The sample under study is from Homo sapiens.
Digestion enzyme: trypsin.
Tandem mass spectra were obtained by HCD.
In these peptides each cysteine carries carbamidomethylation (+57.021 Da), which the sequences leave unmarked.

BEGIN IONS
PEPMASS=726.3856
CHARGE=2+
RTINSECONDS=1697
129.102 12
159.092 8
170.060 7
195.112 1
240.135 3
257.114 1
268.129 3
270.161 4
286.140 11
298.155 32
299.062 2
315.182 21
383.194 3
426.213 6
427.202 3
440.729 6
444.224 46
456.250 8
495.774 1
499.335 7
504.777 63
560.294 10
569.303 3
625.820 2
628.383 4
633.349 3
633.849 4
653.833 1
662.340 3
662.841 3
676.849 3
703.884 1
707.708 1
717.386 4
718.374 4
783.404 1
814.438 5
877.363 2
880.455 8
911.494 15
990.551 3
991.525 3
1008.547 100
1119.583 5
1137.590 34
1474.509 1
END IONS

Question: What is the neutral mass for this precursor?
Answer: Neutral mass: 1450.757 Da; formula: (m/z − 1.00728) × 2.

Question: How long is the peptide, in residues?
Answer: Peptide length = 12 residues.

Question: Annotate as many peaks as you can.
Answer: {"y1-H2O": 129.10, "imm(W)": 159.09, "int. PP": 195.11, "b2-NH3": 298.16, "b2": 315.18, "b3-H2O": 426.21, "b3-NH3": 427.20, "b3": 444.22, "y8++": 456.25, "y9-H2O++": 495.77, "y4": 499.34, "y9++": 504.78, "y10-H2O++": 560.29, "y10++": 569.30, "y5": 628.38, "y11++": 633.35, "y11++ isotope": 633.85, "p-H2O++": 717.39, "y7": 814.44, "y8": 911.49, "y9-NH3": 991.53, "y9": 1008.55, "y10-H2O": 1119.58, "y10": 1137.59}

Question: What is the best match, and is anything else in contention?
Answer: WKEPPGEEPVRK
Probability: 99%

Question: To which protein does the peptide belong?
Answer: Spindlin interactor and repressor of chromatin-binding protein (SPINDOC, Q9BUA3), residues 219 to 230.